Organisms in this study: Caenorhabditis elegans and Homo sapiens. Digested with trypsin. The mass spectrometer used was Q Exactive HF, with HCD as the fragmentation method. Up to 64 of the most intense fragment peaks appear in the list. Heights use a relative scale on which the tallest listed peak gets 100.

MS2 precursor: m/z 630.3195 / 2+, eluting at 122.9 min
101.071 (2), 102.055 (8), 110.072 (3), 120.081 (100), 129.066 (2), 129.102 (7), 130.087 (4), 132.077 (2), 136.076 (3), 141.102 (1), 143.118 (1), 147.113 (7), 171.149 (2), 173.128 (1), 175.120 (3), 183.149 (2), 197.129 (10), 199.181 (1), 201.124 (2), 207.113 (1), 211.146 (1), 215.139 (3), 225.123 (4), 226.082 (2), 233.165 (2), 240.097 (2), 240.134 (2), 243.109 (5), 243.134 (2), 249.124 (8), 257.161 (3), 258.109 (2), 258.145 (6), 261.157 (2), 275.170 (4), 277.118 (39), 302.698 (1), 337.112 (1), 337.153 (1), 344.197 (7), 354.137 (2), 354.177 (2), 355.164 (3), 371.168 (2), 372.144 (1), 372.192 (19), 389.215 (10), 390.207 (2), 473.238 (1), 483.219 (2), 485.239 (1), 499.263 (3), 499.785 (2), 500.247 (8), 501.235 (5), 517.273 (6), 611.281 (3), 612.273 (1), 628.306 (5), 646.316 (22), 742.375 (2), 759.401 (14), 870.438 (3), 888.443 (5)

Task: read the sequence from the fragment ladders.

The precursor at m/z 630.3195 with charge 2+ has a neutral mass of 1258.624 Da.

Take water plus a proton (19.018) as the start and read the y series from the C-terminus:
y1 147.113: +128.095 = K
y2 275.170: +128.057 = Q
y3 389.215: +114.045 = N
y4 517.273: +128.058 = Q
y5 646.316: +129.043 = E
y6 759.401: +113.085 = L/I
y7 888.443: +129.042 = E
From the last y ion up to MH+: 371.19 = a stretch that the mass alone does not identify

b-ion series, N-terminus onward, starting at 1.007 (a proton):
b? 225.123: +224.116 = a stretch that the mass alone does not identify
b? 372.192: +147.069 = F
b? 501.235: +129.043 = E

What the steps support is (224.116 Da)FELEQNQK; they leave the rest open. Any L could be I.

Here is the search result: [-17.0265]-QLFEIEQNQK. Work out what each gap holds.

224.116 = [-17.0265]-QL (calculated 224.116)
Total: 1258.619 Da calculated, 1258.624 Da from the precursor.

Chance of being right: 99%
Annotation: imm(Q) 101.07, imm(E) 102.06, imm(F) 120.08, y1-H2O 129.10, y1-NH3 130.09, y1 147.11, a2 197.13, b2-H2O 207.11, int EI-CO 215.14, b2 225.12, int EQ-H2O 240.10, int QN 243.11, int EI 243.13, int FE-CO 249.12, y2-H2O 257.16, int EQ 258.11, y2-NH3 258.15, y2 275.17, int FE 277.12, a3 344.20, b3-NH3 355.16, int QNQ 371.17, b3 372.19, y3 389.22, a4 473.24, int IEQN 485.24, y4-H2O 499.26, y4-NH3 500.25, b4 501.24, y4 517.27, y5-H2O 628.31, y5 646.32, y6-NH3 742.38, y6 759.40, y7-H2O 870.44, y7 888.44